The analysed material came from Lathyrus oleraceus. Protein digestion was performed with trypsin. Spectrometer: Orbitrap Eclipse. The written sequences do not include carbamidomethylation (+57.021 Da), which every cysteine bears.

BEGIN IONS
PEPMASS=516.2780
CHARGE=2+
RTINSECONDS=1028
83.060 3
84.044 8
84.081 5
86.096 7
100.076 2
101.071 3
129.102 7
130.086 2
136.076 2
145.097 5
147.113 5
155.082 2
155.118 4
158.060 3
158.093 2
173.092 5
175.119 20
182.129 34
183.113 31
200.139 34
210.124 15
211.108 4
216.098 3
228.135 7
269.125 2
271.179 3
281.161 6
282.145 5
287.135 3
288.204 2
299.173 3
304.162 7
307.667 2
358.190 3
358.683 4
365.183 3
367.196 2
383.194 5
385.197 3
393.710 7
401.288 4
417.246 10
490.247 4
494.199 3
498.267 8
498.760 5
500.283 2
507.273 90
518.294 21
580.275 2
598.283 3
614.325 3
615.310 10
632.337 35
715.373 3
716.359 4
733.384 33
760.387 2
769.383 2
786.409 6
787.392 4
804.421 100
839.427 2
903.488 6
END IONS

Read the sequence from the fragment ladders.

The precursor has m/z 516.2780 and charge 2+, which gives a neutral mass of 1030.541 Da.

From the C-terminus, the y series, with water plus one proton (19.018) as its origin:
y1 175.119: +156.101 = R
y2 304.162: +129.043 = E
y3 417.246: +113.084 = L/I
y4 518.294: +101.048 = T
y5 632.337: +114.043 = N
y6 733.384: +101.047 = T
y7 804.421: +71.037 = A
y8 903.488: +99.067 = V
How far from the last y ion to MH+? 128.06 = Q

b ladder, read from the N-terminal end, beginning with a proton (1.007):
b2 228.135: +227.128 = a gap that may be A + R, or L/I + N, or Q + V (this step gives no order)
b3 299.173: +71.038 = A
b? 615.310: +316.137 = a gap that may be C(+57.02) + R (this step gives no order)
From the last b ion up to MH+ less water: 398.23 = an unassigned stretch

Sequence matched: QVATNTLER (theoretical mass 1030.541 Da). Note that the steps do not separate L from I.

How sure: almost certain, 99%
Matched peaks:
y(7): 804.421
precursor-H2O^2+: 507.273
y(5): 632.337
a(2): 200.139
y(6): 733.384
y(4): 518.294
y(1): 175.119
b(2)-H2O: 210.124
b(6): 615.310
y(3): 417.246
Imm-E-H2O: 84.044
y(2): 304.162
b(2): 228.135
Imm-L/I: 86.096
y(7)-H2O^2+: 393.710
b(3)-H2O: 281.161
y(7)-H2O: 786.409
y(8): 903.488
internal AT-CO: 145.097
internal AT: 173.092
b(3)-NH3: 282.145
b(4)-NH3: 383.194
y(6)-NH3: 716.359
y(7)-NH3: 787.392
y(6)-NH3^2+: 358.683
b(2)-NH3: 211.108
a(3): 271.179
y(6)-H2O^2+: 358.190
y(6)-H2O: 715.373
y(5)-H2O: 614.325
internal TN: 216.098
a(1): 101.071
y(2)-NH3: 287.135
b(6)-NH3: 598.283
b(3): 299.173
y(6)^2+: 367.196
internal AT-H2O: 155.082
b(8)-H2O: 839.427
y(1)-NH3: 158.093
y(4)-H2O: 500.283
y(5)-H2O^2+: 307.667